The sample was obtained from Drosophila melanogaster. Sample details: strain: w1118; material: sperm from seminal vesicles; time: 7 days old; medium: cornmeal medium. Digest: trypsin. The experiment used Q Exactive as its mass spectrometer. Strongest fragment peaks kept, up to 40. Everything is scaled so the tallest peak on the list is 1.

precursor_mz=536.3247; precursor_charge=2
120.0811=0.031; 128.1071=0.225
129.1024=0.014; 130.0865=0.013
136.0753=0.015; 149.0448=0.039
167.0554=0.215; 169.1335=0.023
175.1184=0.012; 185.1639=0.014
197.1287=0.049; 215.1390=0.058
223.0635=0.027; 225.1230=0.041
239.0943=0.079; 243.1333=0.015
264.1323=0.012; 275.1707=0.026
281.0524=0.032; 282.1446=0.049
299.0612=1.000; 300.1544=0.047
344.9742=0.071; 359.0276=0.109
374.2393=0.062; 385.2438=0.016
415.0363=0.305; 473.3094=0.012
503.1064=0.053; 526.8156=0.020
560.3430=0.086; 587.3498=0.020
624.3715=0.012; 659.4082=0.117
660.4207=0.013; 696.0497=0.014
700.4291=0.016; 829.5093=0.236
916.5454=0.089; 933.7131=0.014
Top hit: (ac)-LSGLVSVVGAK
Confidence: highly likely
Competing matches: n/a
Modifications: acetylation on the N-terminus; Elemental formula: C48H86N12O15; Precursor error: +1.2 ppm; Matched intensity: 33%; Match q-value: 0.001; From protein: Uncharacterized protein, isoform B (Dmel\CG15824, Q9VPV1); Protein positions: 875-885; Precursor neutral mass: 1070.635 Da
Peaks accounted for:
120.0811=0.031 [unknown]; 128.1071=0.225 [a1]
129.1024=0.014 [y1-18]; 130.0865=0.013 [y1-17]
136.0753=0.015 [unknown]; 149.0448=0.039 [unknown]
167.0554=0.215 [unknown]; 169.1335=0.023 [unknown]
175.1184=0.012 [unknown]; 185.1639=0.014 [unknown]
197.1287=0.049 [unknown]; 215.1390=0.058 [a2]
223.0635=0.027 [unknown]; 225.1230=0.041 [b2-18]
239.0943=0.079 [unknown]; 243.1333=0.015 [b2]
264.1323=0.012 [unknown]; 275.1707=0.026 [y3]
281.0524=0.032 [unknown]; 282.1446=0.049 [b3-18]
299.0612=1.000 [unknown]; 300.1544=0.047 [b3]
344.9742=0.071 [unknown]; 359.0276=0.109 [unknown]
374.2393=0.062 [y4]; 385.2438=0.016 [internal VSVV]
415.0363=0.305 [unknown]; 473.3094=0.012 [y5]
503.1064=0.053 [unknown]; 526.8156=0.020 [unknown]
560.3430=0.086 [y6]; 587.3498=0.020 [unknown]
624.3715=0.012 [unknown]; 659.4082=0.117 [y7]
660.4207=0.013 [unknown]; 696.0497=0.014 [unknown]
700.4291=0.016 [unknown]; 829.5093=0.236 [y9]
916.5454=0.089 [y10]; 933.7131=0.014 [unknown]